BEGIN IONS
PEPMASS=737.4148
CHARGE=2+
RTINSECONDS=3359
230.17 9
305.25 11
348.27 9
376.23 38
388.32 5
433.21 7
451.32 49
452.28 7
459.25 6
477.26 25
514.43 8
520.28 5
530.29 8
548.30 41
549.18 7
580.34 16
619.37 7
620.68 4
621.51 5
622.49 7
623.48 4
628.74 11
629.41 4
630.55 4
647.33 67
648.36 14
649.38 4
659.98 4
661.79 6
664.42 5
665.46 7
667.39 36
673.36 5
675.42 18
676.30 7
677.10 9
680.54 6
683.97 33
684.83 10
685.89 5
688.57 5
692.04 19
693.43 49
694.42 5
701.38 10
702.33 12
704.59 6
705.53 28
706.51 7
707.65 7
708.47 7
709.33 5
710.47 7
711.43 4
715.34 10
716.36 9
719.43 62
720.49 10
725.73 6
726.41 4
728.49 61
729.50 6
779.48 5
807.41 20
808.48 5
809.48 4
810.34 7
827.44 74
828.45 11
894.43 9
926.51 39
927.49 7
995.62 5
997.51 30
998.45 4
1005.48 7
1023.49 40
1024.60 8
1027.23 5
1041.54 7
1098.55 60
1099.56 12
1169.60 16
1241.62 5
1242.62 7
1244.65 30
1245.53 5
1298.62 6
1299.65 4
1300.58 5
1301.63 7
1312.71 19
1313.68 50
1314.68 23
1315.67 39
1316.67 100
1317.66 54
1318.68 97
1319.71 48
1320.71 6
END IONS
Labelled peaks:
* 451.32 = y1
* 580.34 = y2
* 667.39 = y3
* 827.44 = y4
* 926.51 = y5
* 997.51 = y6
* 1098.55 = y7
* 376.23 = b1
* 477.26 = b2
* 548.30 = b3
* 647.33 = b4
* 807.41 = b5
* 894.43 = b6
* 1023.49 = b7
* 433.21 = y1-H2O
* 810.34 = y4-NH3
* 459.25 = b2-H2O
* 530.29 = b3-H2O
* 629.41 = b4-H2O
* 1005.48 = b7-H2O
* 348.27 = a1
* 520.28 = a3
* 619.37 = a4
* 728.49 = precursor-H2O^2+
* 452.28 = y1 iso1
* 549.18 = b3 iso1
* 648.36 = b4 iso1
* 808.48 = b5 iso1
* 828.45 = y4 iso1
* 927.49 = y5 iso1
* 998.45 = y6 iso1
* 1024.60 = b7 iso1
* 1099.56 = y7 iso1
Suggested sequence: [+304.2071]-ATAVC[+57.0215]SEK[+304.2071], firm, 99%
Mass error: -0.2 ppm
Matched intensity: 42%
From protein: Synergin gamma (SYNRG, Q9UMZ2)
Position in protein: 1190-1197

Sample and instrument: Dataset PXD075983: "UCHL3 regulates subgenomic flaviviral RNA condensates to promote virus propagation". Derived from Homo sapiens. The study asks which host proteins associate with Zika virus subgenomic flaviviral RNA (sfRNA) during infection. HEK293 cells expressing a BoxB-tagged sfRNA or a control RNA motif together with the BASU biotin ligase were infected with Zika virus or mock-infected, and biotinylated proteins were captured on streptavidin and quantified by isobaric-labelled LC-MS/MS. Sample conditions: strain: HEK293; material: streptavidin pulldown of cell lysate; extract: biotinylated proteins (BASU proximity labelling, streptavidin enrichment); mixed conditions: ZIKV sfRNA-BoxB or control RNA motif, Zika virus or mock infection. The peptides result from digestion with trypsin. Which instrument and fragmentation? Q Exactive HF and CID. Fragment m/z values are accurate only to about 0.5.